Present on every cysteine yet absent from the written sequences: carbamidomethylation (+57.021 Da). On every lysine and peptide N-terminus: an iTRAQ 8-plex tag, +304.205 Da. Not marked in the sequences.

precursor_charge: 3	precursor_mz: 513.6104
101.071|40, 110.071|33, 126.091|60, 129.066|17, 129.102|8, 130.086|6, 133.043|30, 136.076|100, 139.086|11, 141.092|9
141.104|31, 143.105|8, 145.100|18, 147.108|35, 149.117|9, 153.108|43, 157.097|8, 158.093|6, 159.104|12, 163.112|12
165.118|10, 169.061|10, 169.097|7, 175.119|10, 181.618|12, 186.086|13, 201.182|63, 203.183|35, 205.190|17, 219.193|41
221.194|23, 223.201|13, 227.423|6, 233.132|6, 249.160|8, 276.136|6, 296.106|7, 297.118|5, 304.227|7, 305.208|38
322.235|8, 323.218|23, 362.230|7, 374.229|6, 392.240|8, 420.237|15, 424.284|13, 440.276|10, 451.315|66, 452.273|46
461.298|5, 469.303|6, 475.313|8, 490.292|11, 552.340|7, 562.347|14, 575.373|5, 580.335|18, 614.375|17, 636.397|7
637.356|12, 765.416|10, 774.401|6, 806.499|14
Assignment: FQGQCYK
Reliability: near certain
Not ruled out: nothing close
Modified residues: only the fixed ones | Calculated monoisotopic mass: 1537.8173 Da | Cleavages seen: 6 of 6 | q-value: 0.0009 | Measured neutral mass: 1537.809 Da
Peak annotations: 451.315 [y1+], 614.375 [y2+], 774.401 [y3+], 452.273 [b1+], 580.335 [b2+], 637.356 [b3+], 765.416 [b4+], 424.284 [a1+], 552.340 [a2+], 101.071 [imm(Q)], 133.043 [imm(C(cam))], 136.076 [imm(Y)], 305.208 [intact tag]

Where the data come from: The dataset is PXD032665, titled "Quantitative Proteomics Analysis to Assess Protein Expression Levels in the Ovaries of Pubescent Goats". The sample comes from Capra hircus. Sample conditions: strain: Anhui white goat; material: ovary; itraq mix: prepubertal and pubertal ovaries. The digest was prepared with trypsin. The mass spectrometer was Q Exactive HF.